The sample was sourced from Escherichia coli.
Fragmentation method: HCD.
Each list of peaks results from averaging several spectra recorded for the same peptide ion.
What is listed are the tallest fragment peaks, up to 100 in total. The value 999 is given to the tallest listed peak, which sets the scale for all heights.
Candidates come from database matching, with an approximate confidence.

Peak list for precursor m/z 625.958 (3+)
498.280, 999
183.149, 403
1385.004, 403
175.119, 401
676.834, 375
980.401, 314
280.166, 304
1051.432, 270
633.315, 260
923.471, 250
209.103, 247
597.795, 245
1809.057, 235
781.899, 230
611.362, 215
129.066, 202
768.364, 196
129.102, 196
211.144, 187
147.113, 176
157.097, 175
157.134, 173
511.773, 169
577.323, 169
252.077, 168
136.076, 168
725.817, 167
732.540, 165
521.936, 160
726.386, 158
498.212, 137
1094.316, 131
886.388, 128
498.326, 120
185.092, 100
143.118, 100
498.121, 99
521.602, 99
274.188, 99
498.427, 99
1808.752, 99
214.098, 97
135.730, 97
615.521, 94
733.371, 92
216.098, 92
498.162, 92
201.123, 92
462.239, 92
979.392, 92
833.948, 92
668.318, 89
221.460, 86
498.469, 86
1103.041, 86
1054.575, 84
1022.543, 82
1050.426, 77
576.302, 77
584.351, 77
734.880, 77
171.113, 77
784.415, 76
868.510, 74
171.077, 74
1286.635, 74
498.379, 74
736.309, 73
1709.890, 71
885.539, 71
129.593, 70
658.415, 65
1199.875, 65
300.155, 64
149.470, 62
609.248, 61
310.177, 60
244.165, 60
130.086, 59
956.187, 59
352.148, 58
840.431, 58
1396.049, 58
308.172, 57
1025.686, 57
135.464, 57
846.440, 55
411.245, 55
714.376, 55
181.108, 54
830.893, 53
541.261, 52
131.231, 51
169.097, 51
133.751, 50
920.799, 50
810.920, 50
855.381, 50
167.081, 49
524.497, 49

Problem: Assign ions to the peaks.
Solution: 175.119 y1 +R, 274.188 y2 +V, 411.245 y3 +H, 498.280 y4 +S, 611.362 y5 +L, 726.386 y6 +D, 840.431 y7 +N, 725.817 y13^2+, 830.893 y15^2+ +PL, 129.066 b2 +GA, 216.098 b3 +S, 923.471 y8-H3PO4, 462.239 y8-H3PO4^2+, 1022.543 y9-H3PO4, 511.773 y9-H3PO4^2+, 597.795 y11-H3PO4^2+, 633.315 y12-H3PO4^2+, 676.834 y13-H3PO4^2+, 733.371 y14-H3PO4^2+, 781.899 y15-H3PO4^2+, 541.261 int. PLSAGD

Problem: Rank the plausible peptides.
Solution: GASPLSAGDVT[Phospho]NDLSHVR
Probability correct: 99%

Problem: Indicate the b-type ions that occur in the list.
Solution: b2 and b3.

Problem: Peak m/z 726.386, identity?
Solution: m/z 726.386 is labelled y6, which refers to the last 6 residues (DLSHVR), charge 1+.